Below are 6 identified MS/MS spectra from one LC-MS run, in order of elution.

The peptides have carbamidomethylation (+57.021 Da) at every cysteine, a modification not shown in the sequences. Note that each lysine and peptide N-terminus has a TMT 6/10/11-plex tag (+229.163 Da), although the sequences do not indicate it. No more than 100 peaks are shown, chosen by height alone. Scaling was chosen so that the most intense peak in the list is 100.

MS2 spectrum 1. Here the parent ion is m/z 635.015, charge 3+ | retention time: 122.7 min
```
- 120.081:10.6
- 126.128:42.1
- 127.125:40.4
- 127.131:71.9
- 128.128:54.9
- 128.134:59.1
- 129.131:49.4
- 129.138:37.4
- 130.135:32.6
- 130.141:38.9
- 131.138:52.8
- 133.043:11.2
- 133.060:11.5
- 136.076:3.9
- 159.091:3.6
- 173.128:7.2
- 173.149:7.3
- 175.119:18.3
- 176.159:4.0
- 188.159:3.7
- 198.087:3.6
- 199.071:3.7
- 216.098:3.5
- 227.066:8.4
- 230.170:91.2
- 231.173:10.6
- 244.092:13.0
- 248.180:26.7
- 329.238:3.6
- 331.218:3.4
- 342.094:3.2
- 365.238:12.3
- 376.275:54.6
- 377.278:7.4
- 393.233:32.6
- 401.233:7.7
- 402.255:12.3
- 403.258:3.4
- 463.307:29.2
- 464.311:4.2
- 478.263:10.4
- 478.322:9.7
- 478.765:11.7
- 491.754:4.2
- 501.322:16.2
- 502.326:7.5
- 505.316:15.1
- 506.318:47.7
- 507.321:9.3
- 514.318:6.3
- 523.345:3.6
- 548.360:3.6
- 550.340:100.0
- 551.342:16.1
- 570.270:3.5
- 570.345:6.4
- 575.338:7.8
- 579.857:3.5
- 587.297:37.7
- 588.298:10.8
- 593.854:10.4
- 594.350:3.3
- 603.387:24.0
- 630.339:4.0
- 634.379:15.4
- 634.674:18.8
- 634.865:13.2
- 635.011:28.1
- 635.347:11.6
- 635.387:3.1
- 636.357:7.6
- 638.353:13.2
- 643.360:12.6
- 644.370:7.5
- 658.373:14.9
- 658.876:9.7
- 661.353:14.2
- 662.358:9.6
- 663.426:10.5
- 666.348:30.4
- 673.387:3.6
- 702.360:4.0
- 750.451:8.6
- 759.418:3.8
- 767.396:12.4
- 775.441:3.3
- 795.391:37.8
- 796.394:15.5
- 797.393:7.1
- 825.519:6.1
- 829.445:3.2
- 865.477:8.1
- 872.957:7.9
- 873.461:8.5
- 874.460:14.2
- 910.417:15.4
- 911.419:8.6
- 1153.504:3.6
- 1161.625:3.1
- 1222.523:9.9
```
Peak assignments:
- 126.128: reporter ion
- 127.125: reporter ion
- 127.131: reporter ion
- 128.128: reporter ion
- 128.134: reporter ion
- 129.131: reporter ion
- 129.138: reporter ion
- 130.135: reporter ion
- 130.141: reporter ion
- 131.138: reporter ion
- 159.091: imm W
- 175.119: y1
- 230.170: tag ion
- 231.173: tag ion isotope
- 401.233: b2
- 514.318: b3
- 570.270: y5-NH3
- 587.297: y5
- 588.298: y5 isotope
- 593.854: b6++
- 594.350: b6++ isotope
- 630.339: y8++
- 643.360: b4
- 658.373: b7++
- 658.876: b7++ isotope
- 829.445: b5
Assignment: GNLEWKEPPSMR via the M+1 peak
Certainty: 90%
Protein: IgG receptor FcRn large subunit p51 (FCGRT, P55899)
Observed mass: 1902.023 Da (M+1 peak)

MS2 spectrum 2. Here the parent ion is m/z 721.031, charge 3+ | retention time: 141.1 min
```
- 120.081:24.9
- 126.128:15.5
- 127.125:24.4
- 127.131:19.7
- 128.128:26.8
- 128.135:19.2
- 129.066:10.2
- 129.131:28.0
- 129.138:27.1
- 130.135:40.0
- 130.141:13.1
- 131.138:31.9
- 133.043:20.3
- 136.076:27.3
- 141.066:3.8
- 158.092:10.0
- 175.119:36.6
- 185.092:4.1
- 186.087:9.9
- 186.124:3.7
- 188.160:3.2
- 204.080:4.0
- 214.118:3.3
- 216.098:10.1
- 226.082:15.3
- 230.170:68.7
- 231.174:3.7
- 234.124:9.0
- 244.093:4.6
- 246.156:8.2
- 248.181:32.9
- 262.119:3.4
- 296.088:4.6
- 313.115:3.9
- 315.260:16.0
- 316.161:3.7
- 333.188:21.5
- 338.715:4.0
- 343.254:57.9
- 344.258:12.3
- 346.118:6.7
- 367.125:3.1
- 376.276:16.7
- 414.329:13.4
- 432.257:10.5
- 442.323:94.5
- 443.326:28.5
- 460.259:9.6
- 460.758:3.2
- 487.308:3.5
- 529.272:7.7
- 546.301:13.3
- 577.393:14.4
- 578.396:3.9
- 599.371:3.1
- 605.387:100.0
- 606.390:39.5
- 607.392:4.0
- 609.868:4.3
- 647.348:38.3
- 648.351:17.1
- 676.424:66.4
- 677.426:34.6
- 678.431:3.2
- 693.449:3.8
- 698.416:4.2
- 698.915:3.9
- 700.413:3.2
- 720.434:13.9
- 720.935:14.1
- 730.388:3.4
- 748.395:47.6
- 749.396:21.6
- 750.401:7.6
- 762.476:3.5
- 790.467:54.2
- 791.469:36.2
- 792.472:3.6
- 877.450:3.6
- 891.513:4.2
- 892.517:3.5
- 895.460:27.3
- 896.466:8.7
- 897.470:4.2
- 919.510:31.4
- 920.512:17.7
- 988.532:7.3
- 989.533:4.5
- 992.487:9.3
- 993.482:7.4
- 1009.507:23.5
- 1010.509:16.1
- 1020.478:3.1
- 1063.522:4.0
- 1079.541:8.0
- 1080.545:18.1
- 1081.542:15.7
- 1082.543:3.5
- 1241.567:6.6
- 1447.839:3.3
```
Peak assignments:
- 120.081: imm F
- 126.128: reporter ion
- 127.125: reporter ion
- 127.131: reporter ion
- 128.128: reporter ion
- 128.135: reporter ion
- 129.131: reporter ion
- 129.138: reporter ion
- 130.135: reporter ion
- 130.141: reporter ion
- 131.138: reporter ion
- 133.043: imm C(cam)
- 136.076: imm Y
- 158.092: y1-NH3
- 175.119: y1
- 186.087: int. AN
- 186.124: int. NV-CO
- 214.118: int. NV
- 216.098: int. TN
- 226.082: int. NE-H2O
- 230.170: tag ion
- 231.174: tag ion isotope
- 234.124: int. NF-CO
- 244.093: int. NE
- 246.156: y2
- 262.119: int. NF
- 315.260: a1
- 316.161: y3-NH3
- 333.188: y3
- 343.254: b1
- 344.258: b1 isotope
- 346.118: int. CAN
- 414.329: a2
- 432.257: y4
- 442.323: b2
- 443.326: b2 isotope
- 529.272: y5-NH3
- 546.301: y5
- 577.393: a3
- 578.396: a3 isotope
- 605.387: b3
- 606.390: b3 isotope
- 607.392: b3 2nd isotope
- 647.348: y6
- 648.351: y6 isotope
- 676.424: b4
- 677.426: b4 isotope
- 678.431: b4 2nd isotope
- 730.388: y7-H2O
- 748.395: y7
- 749.396: y7 isotope
- 750.401: y7 2nd isotope
- 762.476: a5
- 790.467: b5
- 791.469: b5 isotope
- 792.472: b5 2nd isotope
- 877.450: y8-H2O
- 891.513: a6
- 892.517: a6 isotope
- 895.460: y8
- 896.466: y8 isotope
- 897.470: y8 2nd isotope
- 919.510: b6
- 920.512: b6 isotope
- 992.487: y9-NH3
- 993.482: y9-NH3 isotope
- 1009.507: y9
- 1010.509: y9 isotope
- 1063.522: y10-NH3
- 1079.541: b7
- 1080.545: y10
- 1081.542: y10 isotope
- 1082.543: y10 2nd isotope
Assignment: LVYANECANFTTNVSAR via the M+2 peak
Certainty: 99%
Protein: Ankyrin-1 (ANK1, P16157)
Observed mass: 2160.071 Da (M+2 peak)

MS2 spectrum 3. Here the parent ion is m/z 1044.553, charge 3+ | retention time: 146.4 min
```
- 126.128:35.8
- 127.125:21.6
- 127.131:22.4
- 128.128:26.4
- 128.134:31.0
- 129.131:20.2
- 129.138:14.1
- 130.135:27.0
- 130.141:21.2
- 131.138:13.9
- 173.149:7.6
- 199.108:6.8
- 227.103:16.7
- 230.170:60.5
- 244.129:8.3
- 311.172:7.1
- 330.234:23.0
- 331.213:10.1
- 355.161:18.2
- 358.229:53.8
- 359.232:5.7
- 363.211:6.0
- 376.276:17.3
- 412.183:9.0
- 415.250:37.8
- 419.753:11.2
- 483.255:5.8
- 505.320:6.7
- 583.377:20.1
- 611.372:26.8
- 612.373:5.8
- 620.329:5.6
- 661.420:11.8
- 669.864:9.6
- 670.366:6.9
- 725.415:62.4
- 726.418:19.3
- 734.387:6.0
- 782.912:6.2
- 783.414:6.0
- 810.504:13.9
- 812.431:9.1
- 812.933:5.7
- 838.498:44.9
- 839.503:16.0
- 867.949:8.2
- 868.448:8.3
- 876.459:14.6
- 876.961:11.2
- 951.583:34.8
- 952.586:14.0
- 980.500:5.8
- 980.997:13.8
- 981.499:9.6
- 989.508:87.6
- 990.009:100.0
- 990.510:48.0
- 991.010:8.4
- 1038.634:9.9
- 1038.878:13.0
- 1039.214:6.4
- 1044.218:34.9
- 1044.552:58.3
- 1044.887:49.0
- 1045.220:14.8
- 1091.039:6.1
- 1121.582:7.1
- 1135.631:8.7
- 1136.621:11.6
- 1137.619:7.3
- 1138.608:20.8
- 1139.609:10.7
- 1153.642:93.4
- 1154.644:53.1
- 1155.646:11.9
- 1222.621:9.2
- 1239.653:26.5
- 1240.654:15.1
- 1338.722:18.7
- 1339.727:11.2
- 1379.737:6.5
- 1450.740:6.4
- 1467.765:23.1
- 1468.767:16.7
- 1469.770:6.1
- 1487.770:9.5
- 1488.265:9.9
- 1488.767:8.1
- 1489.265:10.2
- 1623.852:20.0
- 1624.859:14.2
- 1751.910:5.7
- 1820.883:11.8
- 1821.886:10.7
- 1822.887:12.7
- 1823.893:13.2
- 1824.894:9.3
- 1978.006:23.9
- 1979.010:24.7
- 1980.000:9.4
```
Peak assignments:
- 126.128: reporter ion
- 127.125: reporter ion
- 127.131: reporter ion
- 128.128: reporter ion
- 128.134: reporter ion
- 129.131: reporter ion
- 129.138: reporter ion
- 130.135: reporter ion
- 130.141: reporter ion
- 131.138: reporter ion
- 199.108: int. PE-CO
- 227.103: int. PE
- 230.170: tag ion
- 311.172: int. PVN
- 330.234: a1
- 331.213: y3++
- 355.161: int. PEQ
- 358.229: b1
- 359.232: b1 isotope
- 376.276: y1
- 412.183: int. PEQG
- 415.250: b2
- 505.320: y2
- 583.377: a4
- 611.372: b4
- 612.373: b4 isotope
- 620.329: y8++
- 661.420: y3
- 669.864: y9++
- 670.366: y9++ isotope
- 725.415: b5
- 726.418: b5 isotope
- 734.387: y10++
- 810.504: a6
- 812.431: y12++
- 812.933: y12++ isotope
- 838.498: b6
- 839.503: b6 isotope
- 867.949: y13-NH3++
- 868.448: y13-NH3++ isotope
- 876.459: y13++
- 876.961: y13++ isotope
- 951.583: b7
- 952.586: b7 isotope
- 980.500: y15-H2O++
- 980.997: y15-NH3++
- 981.499: y15-NH3++ isotope
- 989.508: y15++
- 990.009: y15++ isotope
- 990.510: y15++ 2nd isotope
- 991.010: y15++ 3rd isotope
- 1044.218: prec+++
- 1044.552: prec+++ isotope
- 1044.887: prec+++ 2nd isotope
- 1045.220: prec+++ 3rd isotope
- 1121.582: y7-NH3
- 1135.631: b9-H2O
- 1136.621: b9-NH3
- 1137.619: b9-NH3 isotope
- 1138.608: y7
- 1139.609: y7 isotope
- 1153.642: b9
- 1154.644: b9 isotope
- 1155.646: b9 2nd isotope
- 1222.621: y8-NH3
- 1239.653: y8
- 1240.654: y8 isotope
- 1338.722: y9
- 1339.727: y9 isotope
- 1379.737: b11
- 1450.740: y10-NH3
- 1467.765: y10
- 1468.767: y10 isotope
- 1469.770: y10 2nd isotope
- 1623.852: y12
- 1624.859: y12 isotope
- 1751.910: y13
- 1978.006: y15
- 1979.010: y15 isotope
- 1980.000: y15 2nd isotope
Assignment: QGPVNLLSDPEQGVEVTGQYEREK via the M+1 peak
Certainty: 99%
Protein: Inter-alpha-trypsin inhibitor heavy chain H4 (ITIH4, Q14624)
Observed mass: 3130.637 Da (M+1 peak)

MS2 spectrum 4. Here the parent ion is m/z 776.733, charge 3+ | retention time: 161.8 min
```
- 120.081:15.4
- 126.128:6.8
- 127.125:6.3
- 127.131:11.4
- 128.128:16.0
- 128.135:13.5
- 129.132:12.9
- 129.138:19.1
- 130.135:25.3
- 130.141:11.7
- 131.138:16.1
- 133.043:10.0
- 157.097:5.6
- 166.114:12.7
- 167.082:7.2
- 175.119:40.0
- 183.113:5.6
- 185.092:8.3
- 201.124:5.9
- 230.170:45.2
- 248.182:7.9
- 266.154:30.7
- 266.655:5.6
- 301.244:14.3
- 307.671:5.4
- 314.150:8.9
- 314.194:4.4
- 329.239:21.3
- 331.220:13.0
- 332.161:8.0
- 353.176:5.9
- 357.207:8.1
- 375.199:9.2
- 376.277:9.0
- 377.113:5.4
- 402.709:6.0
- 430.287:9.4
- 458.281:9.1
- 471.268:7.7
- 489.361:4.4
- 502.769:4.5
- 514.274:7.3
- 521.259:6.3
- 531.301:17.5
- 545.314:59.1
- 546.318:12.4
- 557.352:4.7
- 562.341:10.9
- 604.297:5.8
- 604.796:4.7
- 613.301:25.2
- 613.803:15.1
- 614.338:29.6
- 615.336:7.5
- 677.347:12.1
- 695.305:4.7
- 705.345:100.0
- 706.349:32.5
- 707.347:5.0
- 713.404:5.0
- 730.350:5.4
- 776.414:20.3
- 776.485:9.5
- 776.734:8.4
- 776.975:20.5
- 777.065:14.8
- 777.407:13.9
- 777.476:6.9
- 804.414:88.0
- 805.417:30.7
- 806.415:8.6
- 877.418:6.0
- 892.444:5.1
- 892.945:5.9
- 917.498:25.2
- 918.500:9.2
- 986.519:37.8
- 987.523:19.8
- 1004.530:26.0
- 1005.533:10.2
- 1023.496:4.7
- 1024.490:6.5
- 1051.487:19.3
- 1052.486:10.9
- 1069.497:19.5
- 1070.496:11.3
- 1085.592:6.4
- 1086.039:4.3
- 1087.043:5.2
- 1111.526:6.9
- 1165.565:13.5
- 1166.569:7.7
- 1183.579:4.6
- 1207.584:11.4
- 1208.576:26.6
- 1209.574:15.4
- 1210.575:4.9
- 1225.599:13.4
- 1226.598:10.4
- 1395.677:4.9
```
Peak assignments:
- 120.081: imm F
- 126.128: reporter ion
- 127.125: reporter ion
- 127.131: reporter ion
- 128.128: reporter ion
- 128.135: reporter ion
- 129.132: reporter ion
- 129.138: reporter ion
- 130.135: reporter ion
- 130.141: reporter ion
- 131.138: reporter ion
- 133.043: imm C(cam)
- 157.097: int. PS-CO
- 166.114: y2++
- 167.082: int. PS-H2O
- 175.119: y1
- 183.113: int. IS-H2O
- 185.092: int. PS
- 201.124: int. IS
- 230.170: tag ion
- 266.154: y4++
- 266.655: y4++ isotope
- 301.244: a1
- 314.150: int. PSF-H2O
- 314.194: y2-NH3
- 329.239: b1
- 331.220: y2
- 332.161: int. PSF
- 377.113: int. TDC
- 430.287: b2
- 514.274: y4-NH3
- 521.259: y8++
- 531.301: y4
- 545.314: b3
- 546.318: b3 isotope
- 604.297: y10-H2O++
- 604.796: y10-H2O++ isotope
- 613.301: y10++
- 613.803: y10++ isotope
- 677.347: a4
- 695.305: int. PSFFTD
- 705.345: b4
- 706.349: b4 isotope
- 707.347: b4 2nd isotope
- 730.350: y6-NH3
- 776.414: a5
- 776.734: prec+++
- 777.065: prec+++ isotope
- 804.414: b5
- 805.417: b5 isotope
- 806.415: b5 2nd isotope
- 877.418: y7-NH3
- 892.444: y15++
- 892.945: y15++ isotope
- 917.498: b6
- 918.500: b6 isotope
- 986.519: b7-H2O
- 987.523: b7-H2O isotope
- 1004.530: b7
- 1005.533: b7 isotope
- 1023.496: y8-H2O
- 1024.490: y8-NH3
- 1085.592: b8-H2O
- 1111.526: y9-NH3
- 1207.584: y10-H2O
- 1208.576: y10-NH3
- 1209.574: y10-NH3 isotope
- 1210.575: y10-NH3 2nd isotope
- 1225.599: y10
- 1226.598: y10 isotope
Assignment: VTDCVISVPSFFTDAERR
Certainty: 99%
Protein: Heat shock protein 105 kDa (HSPH1, Q92598)
Observed mass: 2327.177 Da

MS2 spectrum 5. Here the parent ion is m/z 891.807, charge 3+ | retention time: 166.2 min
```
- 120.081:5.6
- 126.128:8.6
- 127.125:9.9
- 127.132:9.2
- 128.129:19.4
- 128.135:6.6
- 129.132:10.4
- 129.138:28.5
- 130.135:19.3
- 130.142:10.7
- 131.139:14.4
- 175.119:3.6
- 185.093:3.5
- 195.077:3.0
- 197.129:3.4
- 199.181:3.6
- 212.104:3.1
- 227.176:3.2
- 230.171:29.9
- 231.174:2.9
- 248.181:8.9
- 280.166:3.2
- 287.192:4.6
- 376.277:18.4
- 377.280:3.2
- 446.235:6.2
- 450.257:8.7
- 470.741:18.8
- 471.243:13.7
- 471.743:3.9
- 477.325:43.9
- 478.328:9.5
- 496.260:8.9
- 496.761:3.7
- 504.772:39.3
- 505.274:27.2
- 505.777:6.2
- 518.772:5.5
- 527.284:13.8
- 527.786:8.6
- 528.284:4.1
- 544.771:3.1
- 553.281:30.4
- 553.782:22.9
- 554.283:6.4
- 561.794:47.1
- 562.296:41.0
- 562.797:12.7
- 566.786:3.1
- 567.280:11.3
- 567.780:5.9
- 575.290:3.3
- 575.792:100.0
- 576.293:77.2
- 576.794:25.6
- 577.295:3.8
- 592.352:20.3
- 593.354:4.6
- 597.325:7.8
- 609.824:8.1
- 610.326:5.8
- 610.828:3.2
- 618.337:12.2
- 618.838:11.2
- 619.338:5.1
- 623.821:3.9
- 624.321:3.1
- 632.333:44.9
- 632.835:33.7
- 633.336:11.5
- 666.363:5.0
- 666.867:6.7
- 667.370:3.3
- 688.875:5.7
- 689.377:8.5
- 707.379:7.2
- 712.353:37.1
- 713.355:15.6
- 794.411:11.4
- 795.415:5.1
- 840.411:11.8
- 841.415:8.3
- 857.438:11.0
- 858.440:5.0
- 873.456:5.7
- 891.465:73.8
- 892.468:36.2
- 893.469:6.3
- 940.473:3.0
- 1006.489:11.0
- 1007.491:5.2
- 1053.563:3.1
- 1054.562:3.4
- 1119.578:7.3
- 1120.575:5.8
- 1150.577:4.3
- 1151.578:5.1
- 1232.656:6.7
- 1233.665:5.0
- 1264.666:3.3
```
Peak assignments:
- 120.081: imm F
- 126.128: reporter ion
- 127.125: reporter ion
- 127.132: reporter ion
- 128.129: reporter ion
- 128.135: reporter ion
- 129.132: reporter ion
- 129.138: reporter ion
- 130.135: reporter ion
- 130.142: reporter ion
- 131.139: reporter ion
- 230.171: tag ion
- 231.174: tag ion isotope
- 287.192: b1
- 376.277: y1
- 377.280: y1 isotope
- 446.235: y6++
- 450.257: b2
- 477.325: y2
- 478.328: y2 isotope
- 592.352: y3
- 593.354: y3 isotope
- 597.325: b3
- 707.379: y4
- 712.353: b4
- 713.355: b4 isotope
- 794.411: y5
- 795.415: y5 isotope
- 840.411: b5
- 841.415: b5 isotope
- 873.456: y6-H2O
- 891.465: prec+++
- 1006.489: y7
- 1007.491: y7 isotope
- 1119.578: y8
- 1120.575: y8 isotope
- 1150.577: b8-CH4SO
- 1151.578: b8-CH4SO isotope
- 1232.656: y9
- 1233.665: y9 isotope
Assignment: GYFDQM(ox)LNLILLDPSDDTK via the M+1 peak
Certainty: 85%
Next best: something unlisted, probability 15%
Protein: Epiplakin (EPPK1, P58107)
Observed mass: 2672.399 Da (M+1 peak)

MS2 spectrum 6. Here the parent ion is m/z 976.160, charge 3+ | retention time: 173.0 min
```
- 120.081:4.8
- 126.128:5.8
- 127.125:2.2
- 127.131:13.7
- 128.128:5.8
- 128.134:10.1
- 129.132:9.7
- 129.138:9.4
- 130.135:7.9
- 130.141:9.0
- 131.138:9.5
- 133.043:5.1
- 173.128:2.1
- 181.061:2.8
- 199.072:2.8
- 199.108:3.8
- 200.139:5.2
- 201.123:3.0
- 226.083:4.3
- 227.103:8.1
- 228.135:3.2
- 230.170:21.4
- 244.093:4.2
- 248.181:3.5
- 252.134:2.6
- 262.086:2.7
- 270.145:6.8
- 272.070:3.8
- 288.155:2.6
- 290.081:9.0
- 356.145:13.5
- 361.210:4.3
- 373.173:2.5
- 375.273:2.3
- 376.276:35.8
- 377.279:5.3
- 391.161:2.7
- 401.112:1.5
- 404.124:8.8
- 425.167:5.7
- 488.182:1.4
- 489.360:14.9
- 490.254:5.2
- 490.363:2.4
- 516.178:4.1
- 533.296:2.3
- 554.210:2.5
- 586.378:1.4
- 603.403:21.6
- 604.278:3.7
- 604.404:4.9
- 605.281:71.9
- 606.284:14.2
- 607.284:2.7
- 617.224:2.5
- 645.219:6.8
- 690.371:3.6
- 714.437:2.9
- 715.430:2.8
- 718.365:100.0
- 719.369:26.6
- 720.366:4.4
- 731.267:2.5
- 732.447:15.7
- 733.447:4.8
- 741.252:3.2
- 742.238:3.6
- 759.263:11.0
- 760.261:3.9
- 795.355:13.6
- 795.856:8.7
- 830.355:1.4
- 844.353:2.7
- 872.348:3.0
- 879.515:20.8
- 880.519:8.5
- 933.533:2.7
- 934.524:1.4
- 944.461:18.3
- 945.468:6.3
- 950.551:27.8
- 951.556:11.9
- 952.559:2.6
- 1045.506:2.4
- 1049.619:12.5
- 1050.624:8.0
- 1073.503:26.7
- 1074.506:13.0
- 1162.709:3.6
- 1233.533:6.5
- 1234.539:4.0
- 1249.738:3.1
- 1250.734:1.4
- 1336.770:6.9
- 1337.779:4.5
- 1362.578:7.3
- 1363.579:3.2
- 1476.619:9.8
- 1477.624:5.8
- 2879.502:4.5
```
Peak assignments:
- 120.081: imm F
- 126.128: reporter ion
- 127.125: reporter ion
- 127.131: reporter ion
- 128.128: reporter ion
- 128.134: reporter ion
- 129.132: reporter ion
- 129.138: reporter ion
- 130.135: reporter ion
- 130.141: reporter ion
- 131.138: reporter ion
- 133.043: imm C(cam)
- 173.128: int. IS-CO
- 199.108: int. PE-CO
- 200.139: int. NI-CO
- 201.123: int. IS
- 226.083: int. EN-H2O
- 227.103: int. PE
- 228.135: int. NI
- 230.170: tag ion
- 244.093: int. EN
- 262.086: int. EC-CO
- 270.145: int. ISS-H2O
- 272.070: int. EC-H2O
- 288.155: int. ISS
- 290.081: int. EC
- 356.145: int. PEE
- 361.210: b1
- 376.276: y1
- 377.279: y1 isotope
- 391.161: int. FEN
- 404.124: int. CEN
- 489.360: y2
- 490.254: b2
- 490.363: y2 isotope
- 516.178: int. PEEC
- 586.378: y3-NH3
- 603.403: y3
- 604.404: y3 isotope
- 605.281: b3
- 606.284: b3 isotope
- 607.284: b3 2nd isotope
- 645.219: int. PEECE
- 690.371: a4
- 714.437: y4-H2O
- 718.365: b4
- 719.369: b4 isotope
- 720.366: b4 2nd isotope
- 732.447: y4
- 733.447: y4 isotope
- 759.263: int. PEECEN
- 760.261: int. PEECEN isotope
- 879.515: y5
- 880.519: y5 isotope
- 933.533: y6-NH3
- 944.461: b6
- 945.468: b6 isotope
- 950.551: y6
- 951.556: y6 isotope
- 952.559: y6 2nd isotope
- 1045.506: a7
- 1049.619: y7
- 1050.624: y7 isotope
- 1073.503: b7
- 1074.506: b7 isotope
- 1162.709: y8
- 1233.533: b8
- 1234.539: b8 isotope
- 1249.738: y9
- 1250.734: y9 isotope
- 1336.770: y10
- 1337.779: y10 isotope
- 1362.578: b9
- 1363.579: b9 isotope
- 1476.619: b10
- 1477.624: b10 isotope
Assignment: MEDIPEECENISSLVAFENLK via the M+1 peak
Certainty: 99%
Protein: Protein mono-ADP-ribosyltransferase PARP14 (PARP14, Q460N5)
Observed mass: 2925.458 Da (M+1 peak)

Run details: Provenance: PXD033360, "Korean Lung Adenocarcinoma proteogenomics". Source species: Homo sapiens. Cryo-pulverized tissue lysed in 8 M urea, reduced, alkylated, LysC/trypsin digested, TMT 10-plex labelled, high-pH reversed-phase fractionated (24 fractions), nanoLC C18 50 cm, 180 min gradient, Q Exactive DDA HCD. Conditions of this sample: material: lung tissue; clinical group: never-smoker lung adenocarcinoma without EGFR or ALK alteration; extract: tryptic peptides, high-pH reversed-phase fraction, global proteome; fraction: 4. Protease: trypsin. The fragmentation method was HCD, and the measurements were made on Q Exactive.